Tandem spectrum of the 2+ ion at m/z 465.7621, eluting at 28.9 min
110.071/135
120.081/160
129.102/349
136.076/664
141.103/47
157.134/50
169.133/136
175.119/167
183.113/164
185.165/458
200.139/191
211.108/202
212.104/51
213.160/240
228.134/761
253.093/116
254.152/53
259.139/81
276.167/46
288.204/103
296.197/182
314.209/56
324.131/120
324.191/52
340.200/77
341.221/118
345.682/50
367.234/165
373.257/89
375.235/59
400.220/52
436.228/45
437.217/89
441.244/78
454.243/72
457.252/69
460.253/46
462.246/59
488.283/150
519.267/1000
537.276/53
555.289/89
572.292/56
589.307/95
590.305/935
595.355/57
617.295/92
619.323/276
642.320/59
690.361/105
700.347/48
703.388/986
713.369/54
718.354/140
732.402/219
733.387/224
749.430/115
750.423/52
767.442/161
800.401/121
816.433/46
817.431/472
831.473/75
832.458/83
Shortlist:
1. LNLAGWTR (0.99)
Elemental formula: C42H67N13O11
Calculated mass: 929.5083 Da
Backbone bonds with an ion: 7 of 7
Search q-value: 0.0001
From protein: NADH:flavin oxidoreductase/NADH oxidase (Amuc_1951, B2UNP8)
Measured neutral mass: 929.510 Da
Stretches of unproven order: none
Explained peaks:
  175.119 y1 +R
  276.167 y2 +T
  462.246 y3 +W
  519.267 y4 +G
  590.305 y5 +A
  703.388 y6 +L
  817.431 y7 +N
  228.134 b2 +LN
  341.221 b3 +L
  259.139 y2-NH3
  572.292 y5-H2O
  800.401 y7-NH3
  211.108 b2-NH3
  324.191 b3-NH3
  200.139 a2
  457.252 p-NH3++

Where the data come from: The material is from Akkermansia muciniphila ATCC BAA-835. The proteins underwent trypsin digestion. MS/MS on Orbitrap Exploris 480, fragmentation by HCD.